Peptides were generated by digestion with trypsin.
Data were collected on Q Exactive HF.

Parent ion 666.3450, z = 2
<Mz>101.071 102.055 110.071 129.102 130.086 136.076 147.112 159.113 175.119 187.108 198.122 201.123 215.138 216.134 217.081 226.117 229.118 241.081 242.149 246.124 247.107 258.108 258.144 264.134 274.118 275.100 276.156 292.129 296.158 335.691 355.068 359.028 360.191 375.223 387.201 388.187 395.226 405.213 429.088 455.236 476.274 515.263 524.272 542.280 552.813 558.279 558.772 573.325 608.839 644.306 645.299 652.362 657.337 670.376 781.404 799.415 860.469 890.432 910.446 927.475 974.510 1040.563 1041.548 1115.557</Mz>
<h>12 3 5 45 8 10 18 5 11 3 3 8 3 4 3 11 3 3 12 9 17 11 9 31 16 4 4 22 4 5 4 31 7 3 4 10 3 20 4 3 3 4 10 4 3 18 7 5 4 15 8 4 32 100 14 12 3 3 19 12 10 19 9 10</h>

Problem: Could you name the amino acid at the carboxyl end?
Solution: Lysine [K].

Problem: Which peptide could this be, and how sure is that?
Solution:
1. QYIQEPPTVEK 99%

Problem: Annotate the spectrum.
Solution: 147.112 = y1, 276.156 = y2, 375.223 = y3, 476.274 = y4, 573.325 = y5, 670.376 = y6, 335.691 = y6^2, 799.415 = y7, 927.475 = y8, 1040.563 = y9, 292.129 = b2, 405.213 = b3, 129.102 = y1-H2O, 130.086 = y1-NH3, 258.144 = y2-H2O, 652.362 = y6-H2O, 781.404 = y7-H2O, 910.446 = y8-NH3, 455.236 = y8-H2O^2, 274.118 = b2-H2O, 275.100 = b2-NH3, 387.201 = b3-H2O, 388.187 = b3-NH3, 515.263 = b4-H2O, 644.306 = b5-H2O, 101.071 = a1, 264.134 = a2, 657.337 = p-H2O^2, 201.123 = internal TV, 229.118 = internal VE, 242.149 = internal IQ, 258.108 = internal QE, 296.158 = internal PPT, 395.226 = internal PPTV, 524.272 = internal PPTVE, 102.055 = E immonium, 136.076 = Y immonium

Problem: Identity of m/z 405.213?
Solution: m/z: 405.213 | Ion: b3 | Description: the first 3 residues (QYI), charge 1+